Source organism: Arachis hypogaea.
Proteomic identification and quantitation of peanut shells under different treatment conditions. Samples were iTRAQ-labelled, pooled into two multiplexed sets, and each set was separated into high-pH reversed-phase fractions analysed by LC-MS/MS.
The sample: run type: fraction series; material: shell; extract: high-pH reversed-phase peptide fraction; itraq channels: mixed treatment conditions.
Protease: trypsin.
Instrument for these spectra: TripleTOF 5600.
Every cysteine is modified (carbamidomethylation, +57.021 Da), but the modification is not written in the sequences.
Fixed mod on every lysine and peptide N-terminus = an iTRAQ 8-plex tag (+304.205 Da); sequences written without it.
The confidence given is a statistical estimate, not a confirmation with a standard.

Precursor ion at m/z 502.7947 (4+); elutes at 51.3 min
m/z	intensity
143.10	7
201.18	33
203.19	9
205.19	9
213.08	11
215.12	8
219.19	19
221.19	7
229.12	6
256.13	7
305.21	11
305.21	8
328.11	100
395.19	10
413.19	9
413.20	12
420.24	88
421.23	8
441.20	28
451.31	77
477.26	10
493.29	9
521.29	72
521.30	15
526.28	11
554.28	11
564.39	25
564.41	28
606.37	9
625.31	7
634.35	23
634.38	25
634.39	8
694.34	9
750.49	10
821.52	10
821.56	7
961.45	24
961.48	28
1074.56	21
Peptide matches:
  DTLPDDLLASVLK, 99%
Modified residues: only the fixed ones
Mass error: -10.8 ppm
What each peak is:
451.31 y1
564.41 y2
750.49 y4
821.56 y5
420.24 b1
521.29 b2
634.38 b3
961.48 b6
1074.56 b7
493.29 a2
606.37 a3
229.12 int. DL
328.11 int. PDD
441.20 int. LPDD
554.28 int. PDDLL
625.31 int. PDDLLA
305.21 tag ion